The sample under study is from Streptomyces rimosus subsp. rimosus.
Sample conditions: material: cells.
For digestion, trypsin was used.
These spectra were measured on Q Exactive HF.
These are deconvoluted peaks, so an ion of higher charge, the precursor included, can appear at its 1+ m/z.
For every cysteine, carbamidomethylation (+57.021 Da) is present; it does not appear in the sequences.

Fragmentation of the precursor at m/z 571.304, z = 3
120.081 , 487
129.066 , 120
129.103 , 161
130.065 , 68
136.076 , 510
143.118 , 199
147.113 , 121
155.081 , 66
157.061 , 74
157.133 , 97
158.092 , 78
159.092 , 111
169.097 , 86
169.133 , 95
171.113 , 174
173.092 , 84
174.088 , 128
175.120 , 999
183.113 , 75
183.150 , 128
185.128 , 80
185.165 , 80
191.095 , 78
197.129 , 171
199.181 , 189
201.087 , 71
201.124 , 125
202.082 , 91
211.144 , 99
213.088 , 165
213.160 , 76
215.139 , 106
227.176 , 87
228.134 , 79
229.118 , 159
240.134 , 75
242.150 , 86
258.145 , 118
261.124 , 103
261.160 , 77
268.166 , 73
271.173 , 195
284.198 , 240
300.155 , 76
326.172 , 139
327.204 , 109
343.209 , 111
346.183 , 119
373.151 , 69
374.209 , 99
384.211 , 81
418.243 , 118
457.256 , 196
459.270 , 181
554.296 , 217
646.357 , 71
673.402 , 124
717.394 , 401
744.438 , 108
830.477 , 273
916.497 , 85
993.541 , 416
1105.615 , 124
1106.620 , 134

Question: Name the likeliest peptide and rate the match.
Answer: NSSGLFLYLALDKDR - 0.99

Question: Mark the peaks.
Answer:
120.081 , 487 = imm. F
129.066 , 120 = n/a
129.103 , 161 = n/a
130.065 , 68 = n/a
136.076 , 510 = imm. Y
143.118 , 199 = n/a
147.113 , 121 = n/a
155.081 , 66 = n/a
157.061 , 74 = n/a
157.133 , 97 = n/a
158.092 , 78 = y1-17
159.092 , 111 = n/a
169.097 , 86 = n/a
169.133 , 95 = n/a
171.113 , 174 = n/a
173.092 , 84 = n/a
174.088 , 128 = a2
175.120 , 999 = y1
183.113 , 75 = n/a
183.150 , 128 = n/a
185.128 , 80 = n/a
185.165 , 80 = n/a
191.095 , 78 = n/a
197.129 , 171 = n/a
199.181 , 189 = n/a
201.087 , 71 = n/a
201.124 , 125 = n/a
202.082 , 91 = b2
211.144 , 99 = n/a
213.088 , 165 = n/a
213.160 , 76 = n/a
215.139 , 106 = n/a
227.176 , 87 = n/a
228.134 , 79 = n/a
229.118 , 159 = n/a
240.134 , 75 = int. SGL-18
242.150 , 86 = n/a
258.145 , 118 = int. SGL
261.124 , 103 = a3
261.160 , 77 = n/a
268.166 , 73 = n/a
271.173 , 195 = n/a
284.198 , 240 = n/a
300.155 , 76 = int. ALD
326.172 , 139 = n/a
327.204 , 109 = n/a
343.209 , 111 = n/a
346.183 , 119 = n/a
373.151 , 69 = n/a
374.209 , 99 = n/a
384.211 , 81 = n/a
418.243 , 118 = y3
457.256 , 196 = n/a
459.270 , 181 = n/a
554.296 , 217 = n/a
646.357 , 71 = y5
673.402 , 124 = n/a
717.394 , 401 = y6
744.438 , 108 = n/a
830.477 , 273 = y7
916.497 , 85 = n/a
993.541 , 416 = y8
1105.615 , 124 = n/a
1106.620 , 134 = y9

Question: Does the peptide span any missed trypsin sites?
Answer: 1, namely after K13.

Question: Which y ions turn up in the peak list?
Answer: y1, y3, y5, y6, y7, y8 and y9.

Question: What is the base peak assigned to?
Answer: m/z 175.120 corresponds to y1, i.e. the last residue (R), charge 1+.